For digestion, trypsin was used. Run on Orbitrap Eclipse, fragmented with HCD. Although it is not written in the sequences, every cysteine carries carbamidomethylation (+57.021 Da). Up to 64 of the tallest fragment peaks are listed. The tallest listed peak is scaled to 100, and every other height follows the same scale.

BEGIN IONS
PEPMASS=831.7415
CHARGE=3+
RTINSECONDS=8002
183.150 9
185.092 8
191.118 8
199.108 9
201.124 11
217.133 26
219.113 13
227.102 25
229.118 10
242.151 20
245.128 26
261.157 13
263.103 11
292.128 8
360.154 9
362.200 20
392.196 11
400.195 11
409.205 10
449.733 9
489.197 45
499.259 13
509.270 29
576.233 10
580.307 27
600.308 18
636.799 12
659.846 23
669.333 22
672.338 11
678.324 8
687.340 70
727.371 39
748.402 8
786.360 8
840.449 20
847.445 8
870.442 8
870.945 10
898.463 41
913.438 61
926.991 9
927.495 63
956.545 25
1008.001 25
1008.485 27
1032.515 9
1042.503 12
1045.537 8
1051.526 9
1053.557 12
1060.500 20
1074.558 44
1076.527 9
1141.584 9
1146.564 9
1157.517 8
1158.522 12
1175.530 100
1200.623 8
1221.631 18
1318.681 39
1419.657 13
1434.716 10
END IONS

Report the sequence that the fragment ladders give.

For precursor m/z 831.7415 and charge 3+: neutral mass 2492.203 Da.

y series, C-terminal residue first, counted from water plus a proton (19.018):
y2 261.157: +242.139 = a mass that would fit E + L/I, or K + N
y3 362.200: +101.043 = T
y4 509.270: +147.070 = F
y5 580.307: +71.037 = A
y6 727.371: +147.064 = F
y7 840.449: +113.078 = L/I
y8 927.495: +87.046 = S
y9 1074.558: +147.063 = F
y10 1221.631: +147.073 = F
y11 1318.681: +97.050 = P
Mass difference, last y ion to MH+: 1174.53 = a stretch of undetermined residues

Series: b; read from: N-terminus; start: a proton (1.007):
b 400.195: +399.188 = a stretch of undetermined residues
b 499.259: +99.064 = V
b 600.308: +101.049 = T
b 687.340: +87.032 = S
b 913.438: +226.098 = a mass that would fit E + P
b 1060.500: +147.062 = F
b 1175.530: +115.030 = D
b 1419.657: +244.127 = a mass that would fit F + P, or L/I + M

Together the steps give (399.188 Da)VTS(226.098 Da)FDPFFSLFAFT(242.139 Da), with each open stretch written as its mass. L is written for L/I.

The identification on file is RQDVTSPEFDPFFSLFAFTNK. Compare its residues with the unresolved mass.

399.188 = RQD (calculated 399.187)
226.098 = PE (calculated 226.095)
242.139 = NK (calculated 242.138)
Peptide mass: 2492.201 Da (calculated).

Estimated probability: 99%
Peak assignments: int. SP = 185.092; int. FA-CO = 191.118; int. PE-CO = 199.108; int. VT = 201.124; int. PF-CO = 217.133; int. FA = 219.113; int. PE = 227.102; int. PF = 245.128; y2 = 261.157; int. FD = 263.103; int. FDP = 360.154; y3 = 362.200; int. PFF = 392.196; b3 = 400.195; int. PEFD = 489.197; b4 = 499.259; y4 = 509.270; y5 = 580.307; b5 = 600.308; b11++ = 636.799; y11++ = 659.846; b6-H2O = 669.333; b6 = 687.340; y6 = 727.371; y7 = 840.449; b8 = 913.438; y8 = 927.495; a9 = 1032.515; b9-H2O = 1042.503; b9 = 1060.500; y9 = 1074.558; b10-H2O = 1157.517; b10-NH3 = 1158.522; b10 = 1175.530; y10 = 1221.631; y11 = 1318.681; b12 = 1419.657
Another precursor seems to contribute: ALGLPSSGEGLAFFTFPNIDNPTK, 3+, precursor 831.75. Ions: b3 = 242.151; y8 = 898.463; b12 = 1053.557; b13 = 1200.623